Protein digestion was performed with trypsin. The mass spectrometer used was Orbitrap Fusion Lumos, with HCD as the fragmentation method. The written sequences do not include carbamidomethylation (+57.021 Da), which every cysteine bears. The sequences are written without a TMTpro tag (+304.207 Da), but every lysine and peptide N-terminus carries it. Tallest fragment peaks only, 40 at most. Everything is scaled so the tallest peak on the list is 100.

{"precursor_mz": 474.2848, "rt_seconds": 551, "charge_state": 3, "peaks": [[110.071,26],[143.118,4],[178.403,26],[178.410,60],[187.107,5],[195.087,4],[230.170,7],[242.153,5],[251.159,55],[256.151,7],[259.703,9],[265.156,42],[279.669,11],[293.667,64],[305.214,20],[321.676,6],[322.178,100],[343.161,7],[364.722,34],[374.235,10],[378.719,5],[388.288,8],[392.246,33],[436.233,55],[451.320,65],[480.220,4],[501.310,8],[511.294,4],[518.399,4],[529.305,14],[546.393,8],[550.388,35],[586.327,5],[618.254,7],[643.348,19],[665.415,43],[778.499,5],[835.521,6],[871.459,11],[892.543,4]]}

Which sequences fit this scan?
SHGGIDVK (99%)

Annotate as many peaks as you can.
ion	m/z
H immonium	110.071
internal HG	195.087
b2-H2O++	256.151
b2++	265.156
b3++	293.667
cleaved tag	305.214
b4++	322.178
internal GGID	343.161
b5++	378.719
b1+	392.246
b6++	436.233
y1+	451.320
a2+	501.310
b2-H2O+	511.294
b2+	529.305
y2+	550.388
b3+	586.327
b4+	643.348
y3+	665.415
y4+	778.499
y5+	835.521
b6+	871.459
y6+	892.543